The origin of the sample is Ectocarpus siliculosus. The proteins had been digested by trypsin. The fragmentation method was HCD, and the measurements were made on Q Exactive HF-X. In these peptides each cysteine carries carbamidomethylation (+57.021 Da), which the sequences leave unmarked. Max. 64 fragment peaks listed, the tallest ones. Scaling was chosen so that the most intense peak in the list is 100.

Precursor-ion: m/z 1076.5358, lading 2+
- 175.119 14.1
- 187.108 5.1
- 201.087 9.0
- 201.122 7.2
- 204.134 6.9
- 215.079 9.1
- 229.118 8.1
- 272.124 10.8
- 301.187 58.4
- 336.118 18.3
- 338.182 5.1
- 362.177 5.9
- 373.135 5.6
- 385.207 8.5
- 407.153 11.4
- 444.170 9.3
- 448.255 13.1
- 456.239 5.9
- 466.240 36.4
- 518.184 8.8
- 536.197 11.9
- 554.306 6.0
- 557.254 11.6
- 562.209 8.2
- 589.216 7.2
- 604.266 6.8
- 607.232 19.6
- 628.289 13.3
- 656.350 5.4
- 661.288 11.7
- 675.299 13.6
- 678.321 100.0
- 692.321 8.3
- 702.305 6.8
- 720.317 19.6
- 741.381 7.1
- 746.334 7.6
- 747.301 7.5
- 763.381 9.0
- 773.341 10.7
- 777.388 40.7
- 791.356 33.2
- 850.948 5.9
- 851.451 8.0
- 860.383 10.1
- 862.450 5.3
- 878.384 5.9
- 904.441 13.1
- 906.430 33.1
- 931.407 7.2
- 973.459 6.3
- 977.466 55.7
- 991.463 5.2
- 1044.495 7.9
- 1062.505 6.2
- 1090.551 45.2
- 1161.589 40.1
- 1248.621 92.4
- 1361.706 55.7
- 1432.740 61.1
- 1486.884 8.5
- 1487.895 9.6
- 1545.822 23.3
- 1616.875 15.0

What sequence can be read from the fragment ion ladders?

Since the precursor at m/z 1076.5358 has charge 2+, its neutral mass is 2151.057 Da.

y ions, from the C-terminus, starting at water plus a proton (19.018):
y1 175.119: +156.101 = R
y2 338.182: +163.063 = Y
y3 466.240: +128.058 = Q
y5 678.321: +212.081 = a mass that would fit D + P
y6 777.388: +99.067 = V
y7 906.430: +129.042 = E
y8 977.466: +71.036 = A
y9 1090.551: +113.085 = L/I
y10 1161.589: +71.038 = A
y11 1248.621: +87.032 = S
y12 1361.706: +113.085 = L/I
y13 1432.740: +71.034 = A
y14 1545.822: +113.082 = L/I
y15 1616.875: +71.053 = A
Last y ion to MH+: 535.19 = a gap, not read here

b ions: N-terminus first, starting mass one proton (1.007):
b(n) 336.118: +335.111 = a gap, not read here
b(n) 407.153: +71.035 = A
b(n) 536.197: +129.044 = E
b(n) 607.232: +71.035 = A
b(n) 720.317: +113.085 = L/I
b(n) 791.356: +71.039 = A
b(n) 904.441: +113.085 = L/I
b(n) 991.463: +87.022 = S
b(n) 1062.505: +71.042 = A

Together the steps give [335.111]AEALALSALAEV[212.081]QYR, with each open stretch written as its mass. L is written for L/I.

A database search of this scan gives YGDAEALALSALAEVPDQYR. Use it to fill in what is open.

- YGD: calculated 335.112, observed 335.111
- PD: calculated 212.080, observed 212.081
Total: 2151.048 Da calculated, 2151.057 Da from the precursor.

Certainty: confident, 99%
Peak annotations:
175.12: y1
201.09: int(AE)
201.12: int(LS)
229.12: int(EV)
272.12: int(AEA)
336.12: b3
338.18: y2
373.14: int(GDAE)
385.21: int(AEAL)
407.15: b4
466.24: y3
518.18: b5-H2O
536.20: b5
607.23: b6
661.29: y5-NH3
678.32: y5
692.32: a7
702.31: b7-H2O
720.32: b7
773.34: b8-H2O
777.39: y6
791.36: b8
904.44: b9
906.43: y7
973.46: b10-H2O
977.47: y8
991.46: b10
1044.50: b11-H2O
1062.51: b11
1090.55: y9
1161.59: y10
1248.62: y11
1361.71: y12
1432.74: y13
1545.82: y14
1616.88: y15